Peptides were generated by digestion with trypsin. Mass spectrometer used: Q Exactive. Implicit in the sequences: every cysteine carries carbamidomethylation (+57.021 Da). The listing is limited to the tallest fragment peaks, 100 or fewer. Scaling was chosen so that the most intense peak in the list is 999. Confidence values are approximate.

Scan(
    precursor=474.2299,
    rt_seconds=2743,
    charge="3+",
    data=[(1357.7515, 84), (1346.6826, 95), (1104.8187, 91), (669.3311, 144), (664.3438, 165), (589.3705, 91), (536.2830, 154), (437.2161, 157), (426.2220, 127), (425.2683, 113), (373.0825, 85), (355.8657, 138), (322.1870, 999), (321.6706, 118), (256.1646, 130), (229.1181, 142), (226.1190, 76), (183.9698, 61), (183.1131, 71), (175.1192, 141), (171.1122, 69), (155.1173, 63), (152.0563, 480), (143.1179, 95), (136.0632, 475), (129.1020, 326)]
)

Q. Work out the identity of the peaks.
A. 175.1192 = y1 +R | 322.1870 = y2 +F | 437.2161 = y3 +D | 536.2830 = y4 +V | 664.3438 = y5 +Q

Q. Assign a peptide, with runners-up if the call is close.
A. KVHS(+79.97)PQQVDFR (very strong, 99%)

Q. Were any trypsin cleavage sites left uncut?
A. 1; cleavage was missed after K1.

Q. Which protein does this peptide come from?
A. Myosin light chain kinase, smooth muscle (MYLK, Q15746), residues 944 to 954.